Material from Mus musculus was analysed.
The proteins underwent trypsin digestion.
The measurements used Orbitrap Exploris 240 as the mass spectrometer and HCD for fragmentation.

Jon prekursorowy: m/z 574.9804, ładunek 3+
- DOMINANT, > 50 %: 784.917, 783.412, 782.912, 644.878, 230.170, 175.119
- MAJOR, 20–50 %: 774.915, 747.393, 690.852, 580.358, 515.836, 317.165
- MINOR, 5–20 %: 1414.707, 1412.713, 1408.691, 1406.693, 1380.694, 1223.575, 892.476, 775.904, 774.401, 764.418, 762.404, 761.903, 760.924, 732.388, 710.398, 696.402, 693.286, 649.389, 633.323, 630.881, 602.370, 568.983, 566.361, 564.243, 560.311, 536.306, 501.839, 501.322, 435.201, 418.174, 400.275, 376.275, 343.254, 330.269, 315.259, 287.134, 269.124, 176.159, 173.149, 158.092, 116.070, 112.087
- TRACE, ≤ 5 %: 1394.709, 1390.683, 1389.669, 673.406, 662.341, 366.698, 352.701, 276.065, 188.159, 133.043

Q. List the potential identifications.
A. (tmt)-LGTTAK(tmt)EEMER, strong, 90%

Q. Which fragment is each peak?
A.
mz,ion
112.087,Imm-R-NH3
158.092,y1-NH3
175.119,y1
230.170,cleaved tag
287.134,y2-NH3
315.259,a1
343.254,b1
400.275,b2
418.174,y3-NH3
435.201,y3
501.322,b3
515.836,b6++
564.243,y4
568.983,prec-H2O+++
580.358,b7++
602.370,b4
644.878,b8++
662.341,y9++
673.406,b5
690.852,y10++
693.286,y5
710.398,b9++
747.393,internal K(tmt)EEM
774.915,b10++
1380.694,y10

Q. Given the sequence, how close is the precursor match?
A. The error is -11.2 ppm, given a calculated m/z of 574.9869.

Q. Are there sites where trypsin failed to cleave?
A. 1 (after K6).

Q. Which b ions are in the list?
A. b1, b2, b3, b4, b5, b6, b7, b8, b9 and b10.

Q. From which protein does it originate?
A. Succinate dehydrogenase cytochrome b560 subunit, mitochondrial (Sdhc, Q9CZB0), residues 30 to 40.